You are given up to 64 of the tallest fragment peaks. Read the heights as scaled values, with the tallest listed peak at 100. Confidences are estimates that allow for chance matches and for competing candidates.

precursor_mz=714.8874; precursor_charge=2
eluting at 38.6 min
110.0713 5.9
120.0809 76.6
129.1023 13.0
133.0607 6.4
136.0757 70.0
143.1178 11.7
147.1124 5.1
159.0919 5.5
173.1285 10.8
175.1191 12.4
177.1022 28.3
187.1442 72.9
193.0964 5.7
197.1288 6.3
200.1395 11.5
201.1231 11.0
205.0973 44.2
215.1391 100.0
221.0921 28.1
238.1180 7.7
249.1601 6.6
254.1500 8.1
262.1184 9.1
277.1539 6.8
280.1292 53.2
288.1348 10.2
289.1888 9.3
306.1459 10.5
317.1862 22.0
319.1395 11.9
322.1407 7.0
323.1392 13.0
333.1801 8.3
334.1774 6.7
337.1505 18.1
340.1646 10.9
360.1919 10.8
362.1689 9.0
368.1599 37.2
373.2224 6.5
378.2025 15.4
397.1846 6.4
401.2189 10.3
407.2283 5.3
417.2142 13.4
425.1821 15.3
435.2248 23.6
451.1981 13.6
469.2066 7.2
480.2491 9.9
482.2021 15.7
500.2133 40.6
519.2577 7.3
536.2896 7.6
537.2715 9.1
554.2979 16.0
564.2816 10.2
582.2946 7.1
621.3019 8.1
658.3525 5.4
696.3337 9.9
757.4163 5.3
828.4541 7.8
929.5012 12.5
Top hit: SLADLTAVD[Carbamidomethyl]IPTR [40%]
Observed mass: 1427.760 Da
Fragment assignments: a2 173.1285, y1 175.1191, b2 201.1231, b3-H2O 254.1500, y3 373.2224, y5 658.3525, y6 757.4163, y7 828.4541, y8 929.5012

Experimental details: Material from Equus caballus was analysed. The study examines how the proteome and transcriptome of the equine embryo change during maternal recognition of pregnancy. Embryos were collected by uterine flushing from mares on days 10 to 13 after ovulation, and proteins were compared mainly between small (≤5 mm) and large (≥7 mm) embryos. Sample conditions: material: embryo (conceptus). Enzyme used for proteolysis: trypsin. The fragmentation method was HCD, and the measurements were made on Q Exactive HF.